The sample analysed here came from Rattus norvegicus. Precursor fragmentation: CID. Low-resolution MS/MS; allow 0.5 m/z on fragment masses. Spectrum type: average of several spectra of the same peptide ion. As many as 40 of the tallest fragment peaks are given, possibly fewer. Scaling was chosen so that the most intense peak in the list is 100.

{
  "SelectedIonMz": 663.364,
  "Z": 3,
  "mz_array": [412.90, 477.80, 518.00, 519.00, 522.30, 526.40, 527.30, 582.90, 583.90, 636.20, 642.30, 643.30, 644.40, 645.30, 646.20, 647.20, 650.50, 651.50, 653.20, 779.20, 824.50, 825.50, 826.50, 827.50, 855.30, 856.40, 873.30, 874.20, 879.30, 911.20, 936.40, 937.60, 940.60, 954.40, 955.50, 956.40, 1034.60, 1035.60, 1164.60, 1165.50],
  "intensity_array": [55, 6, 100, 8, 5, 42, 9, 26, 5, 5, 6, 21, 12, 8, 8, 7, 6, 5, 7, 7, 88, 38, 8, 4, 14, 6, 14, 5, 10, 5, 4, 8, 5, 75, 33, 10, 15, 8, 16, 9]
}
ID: VPEM(ox)AVPDVPLPELQLPK [0.90]
Molecular formula: C91H150N20O27S
Theoretical neutral mass: 1987.0700 Da
Protein: Periaxin (Prx, Q63425)
Position in protein: 684-701
Protein's organism: Rattus norvegicus
Explained peaks:
  412.90 y7++
  477.80 b9++
  518.00 y9++
  526.40 b10++
  582.90 b11++
  643.30 b6
  824.50 y7
  825.50 y7 M+1
  855.30 b8
  856.40 b8 M+1
  873.30 b16++
  937.60 y8
  954.40 b9
  955.50 b9 M+1
  1034.60 y9
  1035.60 y9 M+1
  1164.60 b11
  1165.50 b11 M+1